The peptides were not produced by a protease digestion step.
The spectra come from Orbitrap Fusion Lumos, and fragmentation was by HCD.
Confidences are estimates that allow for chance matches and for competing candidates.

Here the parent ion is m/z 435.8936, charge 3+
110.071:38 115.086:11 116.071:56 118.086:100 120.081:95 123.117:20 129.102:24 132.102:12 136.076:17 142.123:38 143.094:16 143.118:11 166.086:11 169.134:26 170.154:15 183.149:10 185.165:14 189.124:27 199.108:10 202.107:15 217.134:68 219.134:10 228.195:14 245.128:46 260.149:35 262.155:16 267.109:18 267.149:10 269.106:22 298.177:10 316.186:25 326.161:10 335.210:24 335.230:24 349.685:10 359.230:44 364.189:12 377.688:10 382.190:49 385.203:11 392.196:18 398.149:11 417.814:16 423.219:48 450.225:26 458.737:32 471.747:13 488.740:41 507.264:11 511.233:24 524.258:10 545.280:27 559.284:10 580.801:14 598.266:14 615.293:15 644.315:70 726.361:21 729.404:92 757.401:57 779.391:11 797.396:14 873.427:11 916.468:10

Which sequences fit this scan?
IMHESKPFFAV
Probability correct: 0.99

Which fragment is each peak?
H immonium: 110.071
y1: 118.086
F immonium: 120.081
y2: 189.124
a2: 217.134
b3: 382.190
internal-PFF: 392.196
internal-MHE: 398.149
b4: 511.233
b9++: 559.284
b5: 598.266
b6: 726.361

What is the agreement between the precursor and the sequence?
The mass error is +0.2 ppm, as the calculated m/z is 435.8935.

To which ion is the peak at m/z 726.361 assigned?
Ion: b6. m/z: 726.361. Corresponds to the first 6 residues (IMHESK), charge 1+.